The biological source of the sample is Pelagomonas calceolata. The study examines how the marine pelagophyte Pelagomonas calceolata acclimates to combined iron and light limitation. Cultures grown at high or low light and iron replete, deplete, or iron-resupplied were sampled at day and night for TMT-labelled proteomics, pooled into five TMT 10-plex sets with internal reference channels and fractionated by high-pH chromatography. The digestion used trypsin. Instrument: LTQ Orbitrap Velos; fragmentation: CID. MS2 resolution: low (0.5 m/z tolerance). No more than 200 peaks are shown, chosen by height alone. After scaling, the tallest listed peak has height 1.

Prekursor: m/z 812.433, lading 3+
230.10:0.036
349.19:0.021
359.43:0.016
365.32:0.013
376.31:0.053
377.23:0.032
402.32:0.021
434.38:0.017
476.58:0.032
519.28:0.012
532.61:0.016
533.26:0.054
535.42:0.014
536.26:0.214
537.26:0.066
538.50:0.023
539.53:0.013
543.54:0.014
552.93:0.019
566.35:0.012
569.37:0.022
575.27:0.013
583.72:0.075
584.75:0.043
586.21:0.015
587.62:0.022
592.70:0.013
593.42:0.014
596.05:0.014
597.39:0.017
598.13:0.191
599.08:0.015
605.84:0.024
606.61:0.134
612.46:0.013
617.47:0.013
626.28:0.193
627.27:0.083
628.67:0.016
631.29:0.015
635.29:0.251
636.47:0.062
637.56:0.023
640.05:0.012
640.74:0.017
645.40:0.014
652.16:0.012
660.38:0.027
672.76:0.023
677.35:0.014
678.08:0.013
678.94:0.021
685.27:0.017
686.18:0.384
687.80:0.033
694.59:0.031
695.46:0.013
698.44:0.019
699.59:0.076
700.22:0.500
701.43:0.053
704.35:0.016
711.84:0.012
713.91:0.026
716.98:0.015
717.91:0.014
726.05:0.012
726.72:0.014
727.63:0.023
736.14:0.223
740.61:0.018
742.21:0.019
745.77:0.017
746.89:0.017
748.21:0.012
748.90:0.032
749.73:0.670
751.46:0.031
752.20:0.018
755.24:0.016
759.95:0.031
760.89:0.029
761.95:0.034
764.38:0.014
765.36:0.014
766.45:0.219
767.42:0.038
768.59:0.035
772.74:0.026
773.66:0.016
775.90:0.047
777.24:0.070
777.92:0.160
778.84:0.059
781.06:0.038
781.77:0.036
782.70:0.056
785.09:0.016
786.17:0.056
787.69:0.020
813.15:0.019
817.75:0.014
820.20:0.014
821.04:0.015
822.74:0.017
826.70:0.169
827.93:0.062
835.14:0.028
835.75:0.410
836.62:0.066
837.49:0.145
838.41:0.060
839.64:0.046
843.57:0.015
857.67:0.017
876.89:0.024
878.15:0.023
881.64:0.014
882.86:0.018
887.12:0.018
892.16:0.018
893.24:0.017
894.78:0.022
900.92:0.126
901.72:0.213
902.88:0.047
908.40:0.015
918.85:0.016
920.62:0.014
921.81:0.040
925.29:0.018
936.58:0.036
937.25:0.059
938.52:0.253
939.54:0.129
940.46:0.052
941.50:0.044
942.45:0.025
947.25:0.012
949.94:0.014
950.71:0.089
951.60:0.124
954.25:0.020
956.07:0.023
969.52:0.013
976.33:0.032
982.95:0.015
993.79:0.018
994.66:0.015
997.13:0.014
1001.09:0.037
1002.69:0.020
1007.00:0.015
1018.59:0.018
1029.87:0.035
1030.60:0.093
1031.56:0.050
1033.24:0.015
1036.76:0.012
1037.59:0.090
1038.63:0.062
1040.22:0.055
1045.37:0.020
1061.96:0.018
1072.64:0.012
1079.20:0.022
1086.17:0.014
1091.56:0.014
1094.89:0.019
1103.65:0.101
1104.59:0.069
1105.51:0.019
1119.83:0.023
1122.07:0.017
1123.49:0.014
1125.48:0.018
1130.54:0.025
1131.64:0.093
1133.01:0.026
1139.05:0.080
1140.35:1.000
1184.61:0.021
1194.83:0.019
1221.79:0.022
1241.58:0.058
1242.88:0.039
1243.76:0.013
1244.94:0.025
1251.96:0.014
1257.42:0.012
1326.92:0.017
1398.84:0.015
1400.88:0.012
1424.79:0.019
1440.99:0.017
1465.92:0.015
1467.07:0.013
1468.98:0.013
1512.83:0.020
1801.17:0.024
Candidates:
- (+229.16)-FGC(+57.02)K(+229.16)NEGFVTAMVC(+57.02)K(+229.16): high
Formula: C99[13C]12H178N23[15N]3O28S3
Matched intensity: 42%
Bonds covered: 11 of 14
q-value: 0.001
Residues whose order the peaks leave open: F1-K4
Ions assigned: 749.73 b9++; 700.22 b8++; 835.75 b11++; 686.18 y10++; 938.52 y6; 635.29 y3; 766.45 y4; 536.26 y2; 626.28 b7++; 598.13 b6++; 826.70 b11-H2O++; 837.49 y5; 939.54 y6 13C; 900.92 b12++; 951.60 b4; 1037.59 y7; 950.71 b13++; 537.26 y2 13C; 636.47 y3 13C; 1038.63 y7 13C; 838.41 y5 13C; 376.31 y1; 767.42 y4 13C; 349.19 a1; 1184.61 y8